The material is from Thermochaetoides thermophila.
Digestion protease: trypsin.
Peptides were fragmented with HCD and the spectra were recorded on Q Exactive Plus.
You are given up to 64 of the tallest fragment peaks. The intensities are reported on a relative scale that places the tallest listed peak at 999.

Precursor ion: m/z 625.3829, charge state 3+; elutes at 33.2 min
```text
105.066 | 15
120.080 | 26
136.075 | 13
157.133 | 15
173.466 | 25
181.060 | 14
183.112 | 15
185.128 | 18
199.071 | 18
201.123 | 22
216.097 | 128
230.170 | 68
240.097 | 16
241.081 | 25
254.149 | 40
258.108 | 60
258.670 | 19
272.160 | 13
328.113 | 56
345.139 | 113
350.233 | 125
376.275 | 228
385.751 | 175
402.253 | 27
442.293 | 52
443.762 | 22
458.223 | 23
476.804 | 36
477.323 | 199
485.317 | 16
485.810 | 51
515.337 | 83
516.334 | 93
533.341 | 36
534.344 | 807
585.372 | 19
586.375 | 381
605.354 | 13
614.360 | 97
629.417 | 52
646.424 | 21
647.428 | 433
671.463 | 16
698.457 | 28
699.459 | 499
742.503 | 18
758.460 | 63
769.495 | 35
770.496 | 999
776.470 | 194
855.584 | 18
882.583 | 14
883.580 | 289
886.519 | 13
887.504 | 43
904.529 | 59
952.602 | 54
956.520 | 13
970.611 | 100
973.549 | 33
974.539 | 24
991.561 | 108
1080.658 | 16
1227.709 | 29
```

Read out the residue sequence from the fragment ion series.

The neutral mass calculated from the precursor m/z 625.3829 and charge 3+ is 1873.127 Da.

The y series is read from the C-terminus and starts from water plus a proton (19.018):
y1 376.275: +357.257 = K(+229.16)
y2 477.323: +101.048 = T
y3 534.344: +57.021 = G
y4 647.428: +113.084 = L/I
y5 776.470: +129.042 = E
y6 904.529: +128.059 = Q
y7 991.561: +87.032 = S
Beyond the last y ion, up to the whole peptide (MH+): 882.57 = an unread stretch

Here is the b series, read from the N-terminus and starting from a proton (1.007):
b2 402.253: +401.246 = perhaps A + T, after taking off the terminal +229.16 (order unknown)
b3 515.337: +113.084 = L/I
b4 586.375: +71.038 = A
b5 699.459: +113.084 = L/I
b6 770.496: +71.037 = A
b7 883.580: +113.084 = L/I
b8 970.611: +87.031 = S
b10 1227.709: +257.098 = perhaps A + W, or C(+57.02) + P, or E + Q (order unknown)

Combined: (401.246 Da)LALALSQELGTK[+229.1629]. These steps give only the mass of each gap. Each L may be isoleucine.

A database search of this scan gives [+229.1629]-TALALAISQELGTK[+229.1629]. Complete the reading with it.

401.246 Da is [+229.1629]-TA, whose residues add up to 401.248.
Whole peptide: calculated 1873.129 Da, measured 1873.127.

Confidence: confident, 99%
Peak labels:
* 376.275 = y1
* 477.323 = y2
* 534.344 = y3
* 647.428 = y4
* 776.470 = y5
* 904.529 = y6
* 991.561 = y7
* 402.253 = b2
* 515.337 = b3
* 586.375 = b4
* 699.459 = b5
* 770.496 = b6
* 883.580 = b7
* 970.611 = b8
* 1227.709 = b10
* 516.334 = y3-H2O
* 258.670 = y3-H2O++
* 629.417 = y4-H2O
* 758.460 = y5-H2O
* 886.519 = y6-H2O
* 887.504 = y6-NH3
* 443.762 = y6-H2O++
* 973.549 = y7-H2O
* 974.539 = y7-NH3
* 952.602 = b8-H2O
* 1080.658 = b9-H2O
* 671.463 = a5
* 742.503 = a6
* 855.584 = a7
* 157.133 = internal-AL-CO
* 183.112 = internal-IS-H2O
* 185.128 = internal-AL
* 201.123 = internal-IS
* 216.097 = internal-SQ
* 240.097 = internal-QE-H2O
* 254.149 = internal-AIS-H2O
* 258.108 = internal-QE
* 272.160 = internal-AIS
* 345.139 = internal-SQE
* 458.223 = internal-ISQE
* 230.170 = intact tag